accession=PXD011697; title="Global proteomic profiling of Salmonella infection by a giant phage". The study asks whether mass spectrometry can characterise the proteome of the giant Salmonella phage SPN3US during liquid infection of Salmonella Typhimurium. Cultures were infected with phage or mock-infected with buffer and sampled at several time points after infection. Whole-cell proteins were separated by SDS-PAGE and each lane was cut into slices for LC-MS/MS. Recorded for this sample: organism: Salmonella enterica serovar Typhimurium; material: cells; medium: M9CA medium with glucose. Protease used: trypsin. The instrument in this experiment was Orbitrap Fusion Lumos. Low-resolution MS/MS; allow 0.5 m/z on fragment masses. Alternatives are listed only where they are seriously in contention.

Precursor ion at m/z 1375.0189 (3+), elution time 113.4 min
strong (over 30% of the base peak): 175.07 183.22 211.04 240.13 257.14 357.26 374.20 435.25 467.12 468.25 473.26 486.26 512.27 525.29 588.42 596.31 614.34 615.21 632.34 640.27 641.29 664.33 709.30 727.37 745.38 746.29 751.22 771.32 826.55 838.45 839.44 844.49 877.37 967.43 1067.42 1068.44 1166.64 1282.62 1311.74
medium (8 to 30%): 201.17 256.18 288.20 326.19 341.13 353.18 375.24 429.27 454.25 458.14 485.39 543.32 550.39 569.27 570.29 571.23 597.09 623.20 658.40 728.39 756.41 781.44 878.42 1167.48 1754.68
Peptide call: SSVTEGALVQNGQASALATVQQLDPIYVDVTQ(+0.98)SSNDFLR
P(correct): 75%
Lower-ranked matches: SSVTEGALVQN(+0.98)GQASALATVQQLDPIYVDVTQSSNDFLR [5%]; other [20%]
The doubt is over which residue is modified.
Neutral mass: 4122.035 Da
Peaks accounted for for the leading candidate:
y2+: 288.20
y3+: 435.25
y4+: 550.39
y5+: 664.33
y7+: 838.45
y8+: 967.43
y11+: 1282.62
y15+: 1754.68
b7+: 632.34
b8+: 745.38
b9+: 844.49
b3-H2O+: 256.18
b5-H2O+: 486.26
b6-H2O+: 543.32
b8-H2O+: 727.37
b2+ or y1+: 175.07
b8-H2O+ 13C: 728.39
y7+ 13C: 839.44